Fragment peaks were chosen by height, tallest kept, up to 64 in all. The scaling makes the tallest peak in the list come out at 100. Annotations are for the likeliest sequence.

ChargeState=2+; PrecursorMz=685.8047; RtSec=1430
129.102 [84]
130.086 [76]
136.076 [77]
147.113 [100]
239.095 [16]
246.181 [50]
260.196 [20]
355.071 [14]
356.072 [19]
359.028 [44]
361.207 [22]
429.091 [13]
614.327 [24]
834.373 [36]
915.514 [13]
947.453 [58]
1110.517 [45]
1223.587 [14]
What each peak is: y1-H2O = 129.102, y1-NH3 = 130.086, y1 = 147.113, y2 = 246.181, y3 = 361.207
Match: NWDDFKGM(ox)DVK
Reliability: 90%
Molecular formula: C60H87N15O20S
Precursor mass error: -1.8 ppm
Matched intensity: 46%
Cleavages seen: 3 of 10
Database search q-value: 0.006
Protein: M28-family zinc peptidase (CCNA_03205, A0A0H3CE84)
Location: 147-157
Species: Caulobacter vibrioides
Order not fixed by the main ion series: N1-M8

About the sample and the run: The sample analysed here came from Caulobacter vibrioides. The sample: strain: NA1000 derivative; material: cells; extract: anti-FLAG co-immunoprecipitation after formaldehyde crosslinking. Digest: trypsin. Fragmentation by HCD; spectra measured on Q Exactive Plus.